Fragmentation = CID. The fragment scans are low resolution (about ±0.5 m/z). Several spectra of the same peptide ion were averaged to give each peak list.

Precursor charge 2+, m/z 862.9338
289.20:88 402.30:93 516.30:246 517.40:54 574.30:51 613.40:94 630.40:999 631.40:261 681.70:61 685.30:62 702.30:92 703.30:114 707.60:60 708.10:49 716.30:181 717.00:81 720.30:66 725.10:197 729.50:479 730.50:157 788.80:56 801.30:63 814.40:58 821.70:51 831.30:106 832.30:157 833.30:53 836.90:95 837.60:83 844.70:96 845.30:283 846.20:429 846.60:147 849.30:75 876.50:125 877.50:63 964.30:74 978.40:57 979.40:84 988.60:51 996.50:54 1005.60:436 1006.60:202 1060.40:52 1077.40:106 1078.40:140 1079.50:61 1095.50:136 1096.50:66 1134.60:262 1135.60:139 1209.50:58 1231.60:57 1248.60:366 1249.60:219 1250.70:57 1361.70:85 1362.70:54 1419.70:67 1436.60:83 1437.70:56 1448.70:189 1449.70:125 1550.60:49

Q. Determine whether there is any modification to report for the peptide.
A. No modification to report.

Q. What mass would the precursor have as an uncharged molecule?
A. From (m/z − 1.00728) × 2 we get 1723.853 Da.

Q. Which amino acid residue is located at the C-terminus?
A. R, that is, arginine.

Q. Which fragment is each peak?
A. 289.20 = y2, 402.30 = y3, 516.30 = y4, 630.40 = y5, 729.50 = y6, 876.50 = y7, 1005.60 = y8, 1134.60 = y9, 1248.60 = y10, 1361.70 = y11, 1448.70 = y12, 725.10 = y12++, 720.30 = b6, 849.30 = b7, 996.50 = b8, 1095.50 = b9, 1209.50 = b10, 1436.60 = b12, 613.40 = y5-NH3, 988.60 = y8-NH3, 1231.60 = y10-NH3, 574.30 = b5-NH3, 702.30 = b6-H2O, 703.30 = b6-NH3, 978.40 = b8-H2O, 979.40 = b8-NH3, 1419.70 = b12-NH3, 517.40 = y4 13C, 631.40 = y5 13C, 730.50 = y6 13C, 877.50 = y7 13C, 1006.60 = y8 13C, 1096.50 = b9 13C, 1135.60 = y9 13C, 1249.60 = y10 13C, 1362.70 = y11 13C, 1437.70 = b12 13C, 1449.70 = y12 13C

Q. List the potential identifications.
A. YLSLNEEFVNNLNR (confidence 0.99)

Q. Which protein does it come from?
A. Alpha-S1-casein (Csn1s1, P02661), residues 47 to 60.

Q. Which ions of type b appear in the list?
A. b6, b7, b8, b9, b10 and b12.

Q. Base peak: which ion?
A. Assignment for m/z 630.40: y5, i.e. the last 5 residues (NNLNR), charge 1+.